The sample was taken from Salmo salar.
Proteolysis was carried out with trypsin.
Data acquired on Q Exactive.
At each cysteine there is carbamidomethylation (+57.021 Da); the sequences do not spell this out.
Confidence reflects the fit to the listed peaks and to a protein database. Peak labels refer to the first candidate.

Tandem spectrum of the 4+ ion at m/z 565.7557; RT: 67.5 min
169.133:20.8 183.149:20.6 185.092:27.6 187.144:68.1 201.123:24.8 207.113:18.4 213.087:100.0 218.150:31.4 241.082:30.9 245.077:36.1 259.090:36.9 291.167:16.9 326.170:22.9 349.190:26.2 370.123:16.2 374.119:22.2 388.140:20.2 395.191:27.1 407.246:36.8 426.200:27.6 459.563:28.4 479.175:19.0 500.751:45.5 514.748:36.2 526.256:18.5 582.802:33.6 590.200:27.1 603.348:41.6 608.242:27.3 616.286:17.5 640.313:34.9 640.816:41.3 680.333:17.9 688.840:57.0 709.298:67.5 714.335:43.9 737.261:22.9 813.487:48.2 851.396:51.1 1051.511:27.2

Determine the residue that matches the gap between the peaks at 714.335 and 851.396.
The interval measures 137.061 and matches histidine (H), residue mass 137.059.

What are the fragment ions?
y2-NH3 at 201.123 | a2 at 207.113 | y2 at 218.150 | internal PDL at 326.170 | y3 at 349.190 | internal DEE at 374.119 | y7++ at 426.200 | y12+++ at 459.563 | b4 at 479.175 | y9++ at 526.256 | y10++ at 582.802 | y11++ at 640.313 | y11++ iso1 at 640.816 | y12-NH3++ at 680.333 | y12++ at 688.840 | y6 at 714.335 | b6 at 737.261 | y7 at 851.396 | y9 at 1051.511

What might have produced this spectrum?
FSDEEEFPDLSLHNNHMAK (0.99)